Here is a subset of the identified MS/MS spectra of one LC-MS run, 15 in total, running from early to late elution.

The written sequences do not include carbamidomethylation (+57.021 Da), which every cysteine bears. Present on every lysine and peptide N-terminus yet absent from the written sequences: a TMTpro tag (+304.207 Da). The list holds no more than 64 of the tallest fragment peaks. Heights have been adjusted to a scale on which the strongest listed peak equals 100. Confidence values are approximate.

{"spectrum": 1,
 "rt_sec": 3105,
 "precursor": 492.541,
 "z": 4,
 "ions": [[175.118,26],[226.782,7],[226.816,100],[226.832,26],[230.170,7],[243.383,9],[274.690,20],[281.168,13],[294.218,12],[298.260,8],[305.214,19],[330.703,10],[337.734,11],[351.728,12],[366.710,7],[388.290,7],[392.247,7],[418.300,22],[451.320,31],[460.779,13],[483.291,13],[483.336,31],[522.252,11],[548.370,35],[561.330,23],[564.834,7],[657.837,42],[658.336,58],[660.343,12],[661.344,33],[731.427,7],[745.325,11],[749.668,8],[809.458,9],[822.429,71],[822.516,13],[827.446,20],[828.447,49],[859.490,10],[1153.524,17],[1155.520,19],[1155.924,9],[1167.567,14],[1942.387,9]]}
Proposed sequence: QQVAQLSTASTPK [90%]
Modified residues: only the fixed ones | Theoretical neutral mass: 1966.1344 Da | Organism: Bdellovibrio bacteriovorus
Peak identities:
274.690,y(2) 2+
305.214,whole tag
451.320,y(1)
548.370,y(2)
561.330,b(2)
731.427,b(4)
859.490,b(5)

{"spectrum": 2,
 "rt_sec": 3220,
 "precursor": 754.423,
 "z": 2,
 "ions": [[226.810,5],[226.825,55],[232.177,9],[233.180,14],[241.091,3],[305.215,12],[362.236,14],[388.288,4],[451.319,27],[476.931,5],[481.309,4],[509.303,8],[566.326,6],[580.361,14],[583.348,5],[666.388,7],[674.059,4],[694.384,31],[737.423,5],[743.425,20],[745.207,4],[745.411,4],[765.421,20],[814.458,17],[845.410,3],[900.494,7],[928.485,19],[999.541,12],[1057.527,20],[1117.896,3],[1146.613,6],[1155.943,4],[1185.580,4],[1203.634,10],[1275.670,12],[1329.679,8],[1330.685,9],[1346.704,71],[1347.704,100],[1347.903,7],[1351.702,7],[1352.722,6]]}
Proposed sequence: GFGQAYEK [99%]
Modified residues: only the fixed ones | Theoretical neutral mass: 1506.8328 Da | Organism: Bdellovibrio bacteriovorus
Peak identities:
305.215,whole tag
362.236,b(1)
451.319,y(1)
481.309,a(2)
509.303,b(2)
566.326,b(3)
580.361,y(2)
666.388,a(4)
694.384,b(4)
737.423,a(5)
743.425,y(3)
745.411,parent-H2O 2+
765.421,b(5)
814.458,y(4)
900.494,a(6)
928.485,b(6)
999.541,y(6)
1057.527,b(7)
1146.613,y(7)

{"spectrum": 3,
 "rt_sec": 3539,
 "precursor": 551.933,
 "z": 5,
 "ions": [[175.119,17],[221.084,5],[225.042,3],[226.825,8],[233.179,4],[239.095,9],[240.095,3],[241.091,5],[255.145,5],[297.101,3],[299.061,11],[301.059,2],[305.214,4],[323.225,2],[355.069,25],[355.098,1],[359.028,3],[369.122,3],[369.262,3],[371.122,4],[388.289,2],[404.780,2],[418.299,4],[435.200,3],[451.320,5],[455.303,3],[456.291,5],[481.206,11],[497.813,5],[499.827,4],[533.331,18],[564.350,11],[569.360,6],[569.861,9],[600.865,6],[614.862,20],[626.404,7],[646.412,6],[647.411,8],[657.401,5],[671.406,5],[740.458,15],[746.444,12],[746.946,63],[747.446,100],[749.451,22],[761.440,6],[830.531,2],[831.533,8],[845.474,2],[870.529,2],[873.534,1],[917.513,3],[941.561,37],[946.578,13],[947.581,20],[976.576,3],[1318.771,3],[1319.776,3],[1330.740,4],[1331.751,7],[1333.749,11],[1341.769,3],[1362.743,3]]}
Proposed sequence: KAEGAYLTSVEDKK [90%]
Modified residues: only the fixed ones | Theoretical neutral mass: 2754.6274 Da | Organism: Bdellovibrio bacteriovorus
Peak identities:
305.214,whole tag
369.262,b(1) 2+
404.780,b(2) 2+
451.320,y(1)
497.813,b(4) 2+
499.827,y(3) 2+
533.331,b(5) 2+
564.350,y(4) 2+
614.862,b(6) 2+
657.401,y(6) 2+
671.406,b(7) 2+

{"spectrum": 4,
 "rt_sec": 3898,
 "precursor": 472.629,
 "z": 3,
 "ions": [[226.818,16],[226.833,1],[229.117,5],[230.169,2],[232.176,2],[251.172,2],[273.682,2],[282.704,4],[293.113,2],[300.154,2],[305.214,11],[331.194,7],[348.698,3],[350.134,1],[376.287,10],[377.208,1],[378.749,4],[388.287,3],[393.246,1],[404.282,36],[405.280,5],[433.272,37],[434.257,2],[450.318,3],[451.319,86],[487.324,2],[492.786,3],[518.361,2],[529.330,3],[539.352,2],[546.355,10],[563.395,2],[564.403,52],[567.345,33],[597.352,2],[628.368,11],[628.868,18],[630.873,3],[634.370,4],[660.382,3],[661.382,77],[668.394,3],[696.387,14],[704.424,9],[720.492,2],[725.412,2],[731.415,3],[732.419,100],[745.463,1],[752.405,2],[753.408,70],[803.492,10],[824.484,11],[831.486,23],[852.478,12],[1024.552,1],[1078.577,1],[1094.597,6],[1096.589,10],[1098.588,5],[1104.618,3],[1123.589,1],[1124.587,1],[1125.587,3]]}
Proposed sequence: VYEGVLK [99%]
Modified residues: only the fixed ones | Theoretical neutral mass: 1414.8681 Da | Organism: Bdellovibrio bacteriovorus
Peak identities:
282.704,y(2) 2+
293.113,int YE
305.214,whole tag
350.134,int YEG
376.287,a(1)
404.282,b(1)
451.319,y(1)
539.352,a(2)
564.403,y(2)
567.345,b(2)
668.394,a(3)
696.387,b(3)
720.492,y(4)
725.412,a(4)
753.408,b(4)
824.484,a(5)
852.478,b(5)

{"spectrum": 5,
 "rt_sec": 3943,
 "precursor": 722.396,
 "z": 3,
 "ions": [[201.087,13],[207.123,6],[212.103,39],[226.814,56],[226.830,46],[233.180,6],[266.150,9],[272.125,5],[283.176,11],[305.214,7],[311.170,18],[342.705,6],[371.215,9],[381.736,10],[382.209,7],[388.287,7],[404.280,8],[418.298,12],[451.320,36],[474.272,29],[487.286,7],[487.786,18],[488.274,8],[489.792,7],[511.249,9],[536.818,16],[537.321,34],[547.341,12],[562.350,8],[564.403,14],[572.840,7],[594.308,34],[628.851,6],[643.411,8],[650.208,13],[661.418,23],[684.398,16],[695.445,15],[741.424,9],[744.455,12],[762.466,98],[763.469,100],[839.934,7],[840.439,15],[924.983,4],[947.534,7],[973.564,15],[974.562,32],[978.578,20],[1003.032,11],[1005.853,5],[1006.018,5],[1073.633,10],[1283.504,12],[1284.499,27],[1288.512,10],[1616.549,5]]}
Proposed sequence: LEHGPHPDPWMLK [99%]
Modified residues: only the fixed ones | Theoretical neutral mass: 2164.1749 Da | Organism: Bdellovibrio bacteriovorus
Peak identities:
305.214,whole tag
342.705,b(3) 2+
371.215,b(4) 2+
418.298,b(1)
451.320,y(1)
488.274,b(6) 2+
489.792,y(5) 2+
547.341,b(2)
564.403,y(2)
594.308,b(8) 2+
684.398,b(3)
695.445,y(3)
741.424,b(4)
978.578,y(5)

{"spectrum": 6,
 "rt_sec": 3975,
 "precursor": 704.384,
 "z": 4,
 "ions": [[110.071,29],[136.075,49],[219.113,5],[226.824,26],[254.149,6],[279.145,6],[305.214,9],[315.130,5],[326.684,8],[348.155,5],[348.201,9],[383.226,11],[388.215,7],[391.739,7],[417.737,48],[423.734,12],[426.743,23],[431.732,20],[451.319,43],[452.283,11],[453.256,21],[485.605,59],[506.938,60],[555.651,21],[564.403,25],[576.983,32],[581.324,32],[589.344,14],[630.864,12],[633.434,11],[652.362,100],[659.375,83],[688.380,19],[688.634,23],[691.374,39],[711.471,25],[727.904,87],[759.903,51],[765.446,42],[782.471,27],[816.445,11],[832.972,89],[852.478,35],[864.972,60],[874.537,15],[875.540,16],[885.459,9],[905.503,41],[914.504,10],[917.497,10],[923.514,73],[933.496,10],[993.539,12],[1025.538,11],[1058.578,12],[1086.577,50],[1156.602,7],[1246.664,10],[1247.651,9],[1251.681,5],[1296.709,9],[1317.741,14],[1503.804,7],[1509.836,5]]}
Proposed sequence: FEAISAYPIHGM[+15.9949]EEAAGIKR [99%]
Modified residues: oxidation on M12 | Theoretical neutral mass: 2813.5031 Da | Organism: Bdellovibrio bacteriovorus
Peak identities:
110.071,immonium H
136.075,immonium Y
305.214,whole tag
348.201,int PIH
452.283,b(1)
506.938,y(11) 3+
576.983,y(13) 3+
581.324,b(2)
589.344,y(8) 2+
652.362,b(3)
659.375,y(10)-CH4SO 2+
688.380,parent-CH4SO 4+
688.634,parent-CH4SO 4+ isotope
691.374,y(10) 2+
727.904,y(11)-CH4SO 2+
759.903,y(11) 2+
765.446,b(4)
816.445,y(12) 2+
832.972,y(13)-CH4SO 2+
852.478,b(5)
864.972,y(13) 2+
905.503,b(6)-H2O
923.514,b(6)
993.539,y(16)-CH4SO 2+
1025.538,y(16) 2+
1058.578,a(7)
1086.577,b(7)
1296.709,b(9)
1317.741,y(10)-CH4SO

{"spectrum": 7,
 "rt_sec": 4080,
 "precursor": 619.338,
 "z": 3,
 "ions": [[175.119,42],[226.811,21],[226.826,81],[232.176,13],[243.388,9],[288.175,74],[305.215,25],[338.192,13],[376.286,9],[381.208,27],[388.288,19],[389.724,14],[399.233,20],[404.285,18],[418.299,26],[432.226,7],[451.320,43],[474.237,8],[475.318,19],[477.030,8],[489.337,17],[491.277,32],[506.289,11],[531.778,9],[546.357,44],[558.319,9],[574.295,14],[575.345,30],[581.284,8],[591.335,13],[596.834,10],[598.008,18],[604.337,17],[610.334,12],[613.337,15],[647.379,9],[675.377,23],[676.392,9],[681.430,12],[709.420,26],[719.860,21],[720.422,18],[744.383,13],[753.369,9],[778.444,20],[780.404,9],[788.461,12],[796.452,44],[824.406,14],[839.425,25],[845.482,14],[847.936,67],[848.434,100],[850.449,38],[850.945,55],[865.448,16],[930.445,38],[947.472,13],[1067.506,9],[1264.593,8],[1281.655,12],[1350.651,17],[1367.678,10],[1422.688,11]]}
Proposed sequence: IAGYSLGEADMLRR [99%]
Modified residues: only the fixed ones | Theoretical neutral mass: 1854.9947 Da | Organism: Bdellovibrio bacteriovorus
Peak identities:
175.119,y(1)
288.175,y(4) 2+
305.215,whole tag
381.208,y(6) 2+
418.299,b(1)
474.237,y(8) 2+
489.337,b(2)
546.357,b(3)
558.319,y(4)-NH3
574.295,y(10) 2+
575.345,y(4)
613.337,parent-H2O 3+
681.430,a(4)
709.420,b(4)
719.860,y(13) 2+
744.383,y(6)-NH3
778.444,b(5)-H2O
796.452,b(5)
930.445,y(8)-NH3
947.472,y(8)
1281.655,b(10)
1350.651,y(12)-NH3
1367.678,y(12)

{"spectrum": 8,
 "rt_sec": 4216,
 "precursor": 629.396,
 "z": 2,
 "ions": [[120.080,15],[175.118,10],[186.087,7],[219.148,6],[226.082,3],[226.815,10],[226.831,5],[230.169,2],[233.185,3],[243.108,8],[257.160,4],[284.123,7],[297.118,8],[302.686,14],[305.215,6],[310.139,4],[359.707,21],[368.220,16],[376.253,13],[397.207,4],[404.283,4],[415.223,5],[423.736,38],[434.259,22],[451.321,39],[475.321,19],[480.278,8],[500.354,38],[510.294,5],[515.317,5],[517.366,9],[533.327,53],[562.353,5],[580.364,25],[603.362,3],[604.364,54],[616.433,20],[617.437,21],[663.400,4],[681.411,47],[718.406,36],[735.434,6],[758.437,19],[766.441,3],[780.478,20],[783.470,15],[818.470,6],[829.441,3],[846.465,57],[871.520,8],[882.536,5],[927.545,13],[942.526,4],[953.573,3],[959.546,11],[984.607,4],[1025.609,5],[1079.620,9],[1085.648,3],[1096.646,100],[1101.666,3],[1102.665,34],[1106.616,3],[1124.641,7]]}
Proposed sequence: AVPADLLVR [90%]
Modified residues: only the fixed ones | Theoretical neutral mass: 1256.7777 Da | Organism: Bdellovibrio bacteriovorus
Peak identities:
175.118,y(1)
257.160,y(2)-NH3
305.215,whole tag
376.253,b(1)
475.321,b(2)
500.354,y(4)
758.437,b(5)
766.441,y(7)-NH3
783.470,y(7)
871.520,b(6)
882.536,y(8)
984.607,b(7)
Probable second peptide in the scan: EVANQLFVTEK (3+), giving y(1) 451.321, b(2) 533.327, y(2) 580.364, b(3) 604.364, y(3) 681.411, b(4) 718.406, y(4) 780.478, b(5) 846.465, y(5) 927.545, b(6) 959.546, b(7) 1106.616

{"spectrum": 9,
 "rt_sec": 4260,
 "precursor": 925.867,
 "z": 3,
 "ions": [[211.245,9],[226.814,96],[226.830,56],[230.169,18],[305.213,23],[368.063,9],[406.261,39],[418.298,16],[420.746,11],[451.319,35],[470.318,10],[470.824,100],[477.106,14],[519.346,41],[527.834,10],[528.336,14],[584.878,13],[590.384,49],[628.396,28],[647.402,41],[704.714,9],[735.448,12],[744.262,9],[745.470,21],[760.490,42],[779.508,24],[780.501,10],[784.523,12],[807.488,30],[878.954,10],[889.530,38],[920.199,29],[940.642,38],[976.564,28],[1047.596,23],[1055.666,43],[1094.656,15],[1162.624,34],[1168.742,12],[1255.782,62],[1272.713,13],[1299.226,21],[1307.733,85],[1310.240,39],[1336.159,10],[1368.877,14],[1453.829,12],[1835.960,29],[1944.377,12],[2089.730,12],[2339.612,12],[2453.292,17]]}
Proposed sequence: TLAGLESADSGTISIDGKK [99%]
Modified residues: only the fixed ones | Theoretical neutral mass: 2774.5847 Da | Organism: Bdellovibrio bacteriovorus
Peak identities:
305.213,whole tag
406.261,b(1)
451.319,y(1)
470.824,y(3) 2+
519.346,b(2)
528.336,y(4) 2+
584.878,y(5) 2+
590.384,b(3)
628.396,y(6) 2+
647.402,b(4)
760.490,b(5)
807.488,y(10) 2+
889.530,b(6)
920.199,parent-NH3 3+
940.642,y(3)
976.564,b(7)
1047.596,b(8)
1055.666,y(4)
1162.624,b(9)
1168.742,y(5)
1255.782,y(6)
1368.877,y(7)
1835.960,b(16)

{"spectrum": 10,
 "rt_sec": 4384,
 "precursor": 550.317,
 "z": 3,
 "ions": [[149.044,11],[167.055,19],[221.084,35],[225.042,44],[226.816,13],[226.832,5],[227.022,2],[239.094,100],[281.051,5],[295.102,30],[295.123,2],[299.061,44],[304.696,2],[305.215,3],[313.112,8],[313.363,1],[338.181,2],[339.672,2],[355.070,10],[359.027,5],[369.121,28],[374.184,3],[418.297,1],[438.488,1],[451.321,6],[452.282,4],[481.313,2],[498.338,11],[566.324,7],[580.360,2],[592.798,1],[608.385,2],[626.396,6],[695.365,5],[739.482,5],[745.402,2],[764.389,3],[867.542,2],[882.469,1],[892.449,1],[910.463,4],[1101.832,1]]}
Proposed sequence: FNESQIQPLLR [90%]
Modified residues: only the fixed ones | Theoretical neutral mass: 1647.9269 Da | Organism: Bdellovibrio bacteriovorus
Peak identities:
305.215,whole tag
452.282,b(1)
481.313,y(4)-NH3
498.338,y(4)
566.324,b(2)
626.396,y(5)
695.365,b(3)
739.482,y(6)
764.389,b(4)-H2O
867.542,y(7)
892.449,b(5)-H2O
910.463,b(5)

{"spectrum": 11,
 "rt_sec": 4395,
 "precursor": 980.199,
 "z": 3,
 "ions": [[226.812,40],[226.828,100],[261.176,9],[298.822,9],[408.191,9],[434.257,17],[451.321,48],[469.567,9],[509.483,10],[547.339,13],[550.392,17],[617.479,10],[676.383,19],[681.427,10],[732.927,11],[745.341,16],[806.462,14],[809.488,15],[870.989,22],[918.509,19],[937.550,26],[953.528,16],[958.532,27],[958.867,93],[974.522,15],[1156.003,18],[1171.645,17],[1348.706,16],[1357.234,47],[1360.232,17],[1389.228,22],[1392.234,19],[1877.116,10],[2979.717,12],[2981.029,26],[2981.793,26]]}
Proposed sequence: EIELENKFENM[+15.9949]GAQMVK [99%]
Modified residues: oxidation on M11 | Theoretical neutral mass: 2937.5762 Da | Organism: Bdellovibrio bacteriovorus
Peak identities:
434.257,b(1)
451.321,y(1)
547.339,b(2)
550.392,y(2)
676.383,b(3)
681.427,y(3)
732.927,b(7) 2+
806.462,b(8) 2+
809.488,y(4)
870.989,b(9) 2+
918.509,b(5)
937.550,y(6)
958.867,parent-CH4SO 3+
974.522,parent-NH3 3+

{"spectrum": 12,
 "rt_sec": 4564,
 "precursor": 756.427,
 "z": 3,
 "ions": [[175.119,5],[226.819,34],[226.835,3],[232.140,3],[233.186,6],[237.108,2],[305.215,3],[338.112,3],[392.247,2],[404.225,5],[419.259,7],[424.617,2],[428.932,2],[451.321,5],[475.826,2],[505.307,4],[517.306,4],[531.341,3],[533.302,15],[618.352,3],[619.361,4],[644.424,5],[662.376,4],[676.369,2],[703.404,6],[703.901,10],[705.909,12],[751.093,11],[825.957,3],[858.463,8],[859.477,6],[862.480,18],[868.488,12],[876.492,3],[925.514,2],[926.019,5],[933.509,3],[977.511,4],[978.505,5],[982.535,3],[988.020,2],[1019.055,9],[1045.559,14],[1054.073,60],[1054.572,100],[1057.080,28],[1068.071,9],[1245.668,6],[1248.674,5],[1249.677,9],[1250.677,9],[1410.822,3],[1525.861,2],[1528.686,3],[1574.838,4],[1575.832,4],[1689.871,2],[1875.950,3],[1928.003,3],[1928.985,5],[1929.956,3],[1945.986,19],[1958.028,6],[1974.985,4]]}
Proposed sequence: NNPIDKDLMTLTAGR [98%]
Modified residues: only the fixed ones | Theoretical neutral mass: 2266.2600 Da | Organism: Bdellovibrio bacteriovorus
Peak identities:
175.119,y(1)
232.140,y(2)
305.215,whole tag
404.225,y(4)
419.259,b(1)
505.307,a(2)
517.306,y(5)
533.302,b(2)
618.352,y(6)
703.404,b(7) 2+
858.463,b(5)
859.477,y(13)-NH3 2+
862.480,y(8)
977.511,y(9)

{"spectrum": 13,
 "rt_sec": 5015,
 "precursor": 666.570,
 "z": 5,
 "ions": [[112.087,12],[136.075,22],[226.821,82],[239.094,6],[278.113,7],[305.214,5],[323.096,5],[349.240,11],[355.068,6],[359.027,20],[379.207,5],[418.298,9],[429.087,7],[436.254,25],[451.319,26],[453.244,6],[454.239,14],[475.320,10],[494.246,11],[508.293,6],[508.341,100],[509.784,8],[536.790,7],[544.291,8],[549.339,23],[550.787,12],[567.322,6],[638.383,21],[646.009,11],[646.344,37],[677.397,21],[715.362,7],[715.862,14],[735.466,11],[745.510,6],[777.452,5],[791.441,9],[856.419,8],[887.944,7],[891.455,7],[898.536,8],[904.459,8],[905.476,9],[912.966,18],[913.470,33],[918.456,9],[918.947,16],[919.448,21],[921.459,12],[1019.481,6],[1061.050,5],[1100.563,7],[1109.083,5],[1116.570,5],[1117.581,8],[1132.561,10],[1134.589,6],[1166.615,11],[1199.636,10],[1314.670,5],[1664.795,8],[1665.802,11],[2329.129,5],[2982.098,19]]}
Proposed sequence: MIQNNLDPVIAEHPENLVVYGGIGK [90%]
Modified residues: only the fixed ones | Theoretical neutral mass: 3327.8146 Da | Organism: Bdellovibrio bacteriovorus
Peak identities:
136.075,immonium Y
278.113,int YGG
305.214,whole tag
436.254,b(1)
451.319,y(1)
508.341,y(2)
549.339,b(2)
677.397,b(3)
735.466,y(5)
791.441,b(4)
898.536,y(6)
905.476,b(5)
1116.570,b(7)-NH3
1166.615,b(18) 2+

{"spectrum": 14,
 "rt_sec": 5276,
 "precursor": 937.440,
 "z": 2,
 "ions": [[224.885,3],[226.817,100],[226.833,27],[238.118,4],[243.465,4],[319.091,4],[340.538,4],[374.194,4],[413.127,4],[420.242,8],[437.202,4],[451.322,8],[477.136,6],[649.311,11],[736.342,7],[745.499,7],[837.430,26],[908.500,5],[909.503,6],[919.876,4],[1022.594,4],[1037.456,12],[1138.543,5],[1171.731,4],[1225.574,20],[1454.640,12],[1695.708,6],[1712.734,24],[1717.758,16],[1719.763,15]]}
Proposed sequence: DNDSWDLLSSMMR [90%]
Modified residues: only the fixed ones | Theoretical neutral mass: 1872.8671 Da | Organism: Bdellovibrio bacteriovorus
Peak identities:
420.242,b(1)
437.202,y(3)
649.311,b(3)
736.342,b(4)
837.430,y(7)
1037.456,b(6)
1138.543,y(9)
1225.574,y(10)
1454.640,y(12)

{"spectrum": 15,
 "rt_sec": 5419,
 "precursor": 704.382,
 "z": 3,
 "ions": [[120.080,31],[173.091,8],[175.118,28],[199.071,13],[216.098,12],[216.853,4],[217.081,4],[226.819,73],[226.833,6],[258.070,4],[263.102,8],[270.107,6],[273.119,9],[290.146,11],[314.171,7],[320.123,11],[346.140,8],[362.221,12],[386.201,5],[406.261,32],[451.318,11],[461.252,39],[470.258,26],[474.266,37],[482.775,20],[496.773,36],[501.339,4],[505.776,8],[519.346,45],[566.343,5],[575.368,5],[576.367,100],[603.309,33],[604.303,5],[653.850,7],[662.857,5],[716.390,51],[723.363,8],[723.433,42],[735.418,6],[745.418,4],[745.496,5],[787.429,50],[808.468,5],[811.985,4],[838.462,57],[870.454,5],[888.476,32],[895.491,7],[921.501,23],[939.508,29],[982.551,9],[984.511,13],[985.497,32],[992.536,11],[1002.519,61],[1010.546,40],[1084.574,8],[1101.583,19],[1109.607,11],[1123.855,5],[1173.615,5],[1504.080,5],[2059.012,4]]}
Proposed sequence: TIGFDTAVNTALEAIDR [99%]
Modified residues: only the fixed ones | Theoretical neutral mass: 2110.1231 Da | Organism: Bdellovibrio bacteriovorus
Peak identities:
120.080,immonium F
173.091,int TA
175.118,y(1)
199.071,int DT-H2O
216.098,int NT
217.081,int DT
263.102,int FD
273.119,y(2)-NH3
290.146,y(2)
314.171,int ALE
320.123,int GFD
386.201,y(3)-NH3
406.261,b(1)
474.266,y(4)
501.339,b(2)-H2O
519.346,b(2)
576.367,b(3)
603.309,y(5)
716.390,y(6)
723.433,b(4)
787.429,y(7)
838.462,b(5)
888.476,y(8)
921.501,b(6)-H2O
939.508,b(6)
982.551,a(7)
984.511,y(9)-H2O
985.497,y(9)-NH3
992.536,b(7)-H2O
1002.519,y(9)
1010.546,b(7)
1101.583,y(10)
1109.607,b(8)

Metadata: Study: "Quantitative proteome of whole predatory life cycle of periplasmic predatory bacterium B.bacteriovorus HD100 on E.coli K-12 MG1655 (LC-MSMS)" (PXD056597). Species: Bdellovibrio bacteriovorus HD100. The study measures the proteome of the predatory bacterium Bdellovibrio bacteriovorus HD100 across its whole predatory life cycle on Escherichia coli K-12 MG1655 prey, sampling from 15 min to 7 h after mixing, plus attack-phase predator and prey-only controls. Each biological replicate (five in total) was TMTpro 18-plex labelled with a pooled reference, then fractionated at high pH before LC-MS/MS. Sample conditions: strain: HD100 and K-12 MG1655; material: cell pellet; genotype: wild type; medium: Ca/HEPES buffer. The digesting enzyme was trypsin. The instrument in this experiment was Orbitrap Fusion Lumos.